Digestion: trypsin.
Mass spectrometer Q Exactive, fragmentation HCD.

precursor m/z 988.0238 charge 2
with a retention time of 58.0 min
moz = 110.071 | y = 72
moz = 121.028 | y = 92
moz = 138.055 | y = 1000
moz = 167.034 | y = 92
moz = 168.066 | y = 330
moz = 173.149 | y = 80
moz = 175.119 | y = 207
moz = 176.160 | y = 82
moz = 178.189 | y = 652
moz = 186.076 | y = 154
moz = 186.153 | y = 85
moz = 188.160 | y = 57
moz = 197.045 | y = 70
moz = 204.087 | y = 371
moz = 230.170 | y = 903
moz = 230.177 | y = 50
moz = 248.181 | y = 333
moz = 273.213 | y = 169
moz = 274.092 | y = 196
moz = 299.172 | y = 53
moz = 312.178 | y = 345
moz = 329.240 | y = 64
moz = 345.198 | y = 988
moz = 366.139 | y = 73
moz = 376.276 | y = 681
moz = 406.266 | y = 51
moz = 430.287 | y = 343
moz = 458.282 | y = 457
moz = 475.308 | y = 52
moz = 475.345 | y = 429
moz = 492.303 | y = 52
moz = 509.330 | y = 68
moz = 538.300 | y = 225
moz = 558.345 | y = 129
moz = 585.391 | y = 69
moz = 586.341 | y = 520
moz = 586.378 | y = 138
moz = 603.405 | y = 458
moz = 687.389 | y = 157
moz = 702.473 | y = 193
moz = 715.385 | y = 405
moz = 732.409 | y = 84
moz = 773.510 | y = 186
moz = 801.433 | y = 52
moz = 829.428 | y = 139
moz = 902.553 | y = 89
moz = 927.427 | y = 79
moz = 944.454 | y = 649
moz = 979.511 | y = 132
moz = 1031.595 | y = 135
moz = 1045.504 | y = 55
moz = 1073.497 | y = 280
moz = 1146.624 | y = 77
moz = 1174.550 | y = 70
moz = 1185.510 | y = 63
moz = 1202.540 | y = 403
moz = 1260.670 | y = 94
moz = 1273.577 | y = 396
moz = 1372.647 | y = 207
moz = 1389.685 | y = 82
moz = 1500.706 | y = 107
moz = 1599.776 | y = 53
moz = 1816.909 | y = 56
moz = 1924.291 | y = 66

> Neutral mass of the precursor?
A neutral mass of 1974.033 Da follows from (m/z − 1.00728) × 2.

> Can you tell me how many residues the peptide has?
Number of residues: 13.

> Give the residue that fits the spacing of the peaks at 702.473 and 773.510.
Delta = 71.037; match: alanine (A) (residue mass 71.037).

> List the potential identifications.
* (+229.16)-DIQENDEEAVQVK(+229.16)	confident, 99%

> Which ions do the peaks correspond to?
mz,ion
345.198,b(1)
230.170,intact tag
376.276,y(1)
944.454,b(6)
586.341,b(3)
603.405,y(3)
458.282,b(2)
475.345,y(2)
715.385,b(4)
1202.540,b(8)
1273.577,b(9)
430.287,a(2)
1073.497,b(7)
1372.647,b(10)
702.473,y(4)
773.510,y(5)
687.389,a(4)
829.428,b(5)
586.378,y(3)-17
1031.595,y(7)
979.511,precursor-17^2
558.345,a(3)
1500.706,b(11)
1260.670,y(9)
902.553,y(6)
927.427,b(6)-17
1146.624,y(8)
1174.550,a(8)
585.391,y(3)-18
1185.510,b(8)-17
1045.504,a(7)
299.172,AVQ internal
1599.776,b(12)
801.433,a(5)